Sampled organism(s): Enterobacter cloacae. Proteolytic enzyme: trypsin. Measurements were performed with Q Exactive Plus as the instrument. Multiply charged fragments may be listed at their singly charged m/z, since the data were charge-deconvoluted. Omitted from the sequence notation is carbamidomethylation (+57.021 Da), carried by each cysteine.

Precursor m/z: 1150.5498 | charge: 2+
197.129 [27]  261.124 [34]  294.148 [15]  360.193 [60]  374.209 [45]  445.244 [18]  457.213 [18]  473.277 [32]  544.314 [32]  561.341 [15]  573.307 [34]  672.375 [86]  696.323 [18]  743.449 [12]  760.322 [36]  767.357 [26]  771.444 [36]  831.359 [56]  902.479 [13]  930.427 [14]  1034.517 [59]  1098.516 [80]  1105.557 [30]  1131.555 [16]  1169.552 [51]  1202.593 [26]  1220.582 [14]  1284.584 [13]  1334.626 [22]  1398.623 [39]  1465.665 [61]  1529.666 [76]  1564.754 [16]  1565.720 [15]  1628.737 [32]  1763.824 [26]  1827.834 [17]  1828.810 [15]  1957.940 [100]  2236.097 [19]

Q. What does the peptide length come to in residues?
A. The peptide has 21 residues.

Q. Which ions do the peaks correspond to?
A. 672.375 (b6) | 1098.516 (y10) | 1529.666 (y14) | 1465.665 (y14-CH4SO) | 360.193 (b3) | 1034.517 (y10-CH4SO) | 831.359 (y7) | 1169.552 (y11) | 374.209 (internal PYI) | 1398.623 (y13) | 760.322 (y6) | 771.444 (b7) | 261.124 (internal PY) | 573.307 (internal PYIAQ) | 1628.737 (y15) | 544.314 (b5) | 473.277 (b4) | 1105.557 (y11-CH4SO) | 197.129 (b2) | 1763.824 (y17-CH4SO) | 1202.593 (b11) | 767.357 (y7-CH4SO) | 1334.626 (y13-CH4SO) | 696.323 (y6-CH4SO) | 457.213 (y3) | 445.244 (internal PYIA) | 1827.834 (y17) | 1131.555 (b10) | 294.148 (y2) | 930.427 (y8) | 1220.582 (y12-CH4SO) | 1284.584 (y12) | 902.479 (b8) | 743.449 (a7)

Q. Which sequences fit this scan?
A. VPYIAQVMNDAPAVASTDYM(ox)K
ID confidence: firm, 99%
Not ruled out: none found

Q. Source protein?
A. Pyruvate dehydrogenase E1 component (aceE, A0A330GE00), residues 786 to 806 (other genes whose proteins hold it: 1).

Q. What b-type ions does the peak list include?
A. b2, b3, b4, b5, b6, b7, b8, b10 and b11.

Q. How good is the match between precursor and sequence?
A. With a calculated m/z of 1150.5505, the error comes to -0.6 ppm.

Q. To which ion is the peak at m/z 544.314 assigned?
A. Peak at m/z 544.314, assigned b5: the first 5 residues (VPYIA), charge 1+.